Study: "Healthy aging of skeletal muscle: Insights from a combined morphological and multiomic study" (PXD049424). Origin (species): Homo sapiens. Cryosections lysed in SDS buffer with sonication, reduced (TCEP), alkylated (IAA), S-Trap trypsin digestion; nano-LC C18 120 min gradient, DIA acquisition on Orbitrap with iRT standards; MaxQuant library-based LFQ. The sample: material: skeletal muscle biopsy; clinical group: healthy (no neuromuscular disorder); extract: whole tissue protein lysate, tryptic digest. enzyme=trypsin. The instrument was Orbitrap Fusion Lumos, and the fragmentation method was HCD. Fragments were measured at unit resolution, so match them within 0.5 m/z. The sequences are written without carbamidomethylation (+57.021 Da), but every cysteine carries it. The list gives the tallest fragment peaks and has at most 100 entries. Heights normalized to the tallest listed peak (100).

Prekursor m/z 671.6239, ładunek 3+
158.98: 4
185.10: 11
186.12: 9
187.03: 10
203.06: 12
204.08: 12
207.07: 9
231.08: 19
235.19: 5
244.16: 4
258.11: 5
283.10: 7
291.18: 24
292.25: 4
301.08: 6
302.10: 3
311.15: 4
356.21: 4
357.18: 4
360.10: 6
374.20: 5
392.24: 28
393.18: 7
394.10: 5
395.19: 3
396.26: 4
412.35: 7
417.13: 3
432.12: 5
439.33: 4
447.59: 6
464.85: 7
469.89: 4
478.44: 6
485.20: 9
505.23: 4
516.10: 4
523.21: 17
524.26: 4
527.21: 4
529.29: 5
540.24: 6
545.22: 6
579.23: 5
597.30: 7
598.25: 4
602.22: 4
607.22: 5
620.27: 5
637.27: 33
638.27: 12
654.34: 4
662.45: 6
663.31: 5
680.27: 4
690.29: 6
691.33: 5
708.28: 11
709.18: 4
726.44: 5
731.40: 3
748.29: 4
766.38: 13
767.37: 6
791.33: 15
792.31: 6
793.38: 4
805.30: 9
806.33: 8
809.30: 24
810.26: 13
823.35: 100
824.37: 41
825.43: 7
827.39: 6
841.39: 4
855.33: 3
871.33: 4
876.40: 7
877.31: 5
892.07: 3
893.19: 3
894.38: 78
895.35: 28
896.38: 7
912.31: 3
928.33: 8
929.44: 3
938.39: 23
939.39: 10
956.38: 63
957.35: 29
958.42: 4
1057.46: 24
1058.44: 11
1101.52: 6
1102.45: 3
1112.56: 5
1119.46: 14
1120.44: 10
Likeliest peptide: DDEGKYTFYAGENMTSGK
ID confidence: 0.99
Also possible: -
Modifications: none
Elemental formula: C86H125N21O33S
Theoretical neutral mass: 2011.8469 Da
Mass error: +1.5 ppm
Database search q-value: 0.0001
From protein: Titin (TTN, Q8WZ42)
Taxon: Homo sapiens
Observed mass: 2011.850 Da
Fragment matches: y2 at 204.08; y3 at 291.18; y4 at 392.24; y5 at 523.21; y6 at 637.27; y7 at 766.38; y8 at 823.35; y9 at 894.38; y10 at 1057.46; y10(2+) at 529.29; y15(2+) at 827.39; b2 at 231.08; b3 at 360.10; b4 at 417.13; b5 at 545.22; b6 at 708.28; b7 at 809.30; b8 at 956.38; b9 at 1119.46; y2-NH3 at 187.03; y4-H2O at 374.20; y5-H2O at 505.23; y6-NH3 at 620.27; y7-H2O at 748.29; y8-H2O at 805.30; b6-H2O at 690.29; b7-H2O at 791.33; b8-H2O at 938.39; a2 at 203.06; y4 13C at 393.18; y5 13C at 524.26; y6 13C at 638.27; b6 13C at 709.18; y7 13C at 767.37; b7 13C at 810.26; y8 13C at 824.37; y9 13C at 895.35; b8 13C at 957.35; y10 13C at 1058.44; b9 13C at 1120.44